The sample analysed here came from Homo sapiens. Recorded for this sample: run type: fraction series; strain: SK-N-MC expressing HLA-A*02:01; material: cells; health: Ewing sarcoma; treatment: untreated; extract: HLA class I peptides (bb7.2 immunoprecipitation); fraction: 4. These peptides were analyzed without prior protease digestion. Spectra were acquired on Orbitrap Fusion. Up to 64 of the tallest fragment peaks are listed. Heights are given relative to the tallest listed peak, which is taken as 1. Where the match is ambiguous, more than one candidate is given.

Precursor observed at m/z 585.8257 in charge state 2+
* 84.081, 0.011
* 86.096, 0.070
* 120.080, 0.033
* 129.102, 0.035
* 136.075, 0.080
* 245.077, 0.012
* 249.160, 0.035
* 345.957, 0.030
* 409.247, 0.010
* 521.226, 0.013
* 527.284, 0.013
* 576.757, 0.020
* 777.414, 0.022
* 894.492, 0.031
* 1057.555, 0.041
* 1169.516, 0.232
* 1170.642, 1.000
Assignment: LYDEIKKYV
ID confidence: 99%
Modified residues: none
Elemental formula: C56H87N11O16
Calculated mass: 1169.6332 Da
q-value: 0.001
Species: Homo sapiens
Precursor neutral mass: 1169.637 Da
Peaks accounted for: imm(K-NH3) 84.081; imm(L/I) 86.096; imm(Y) 136.075; a2 249.160; y3 409.247; b4 521.226; b8++ 527.284; y7 894.492; y8 1057.555; precursor 1170.642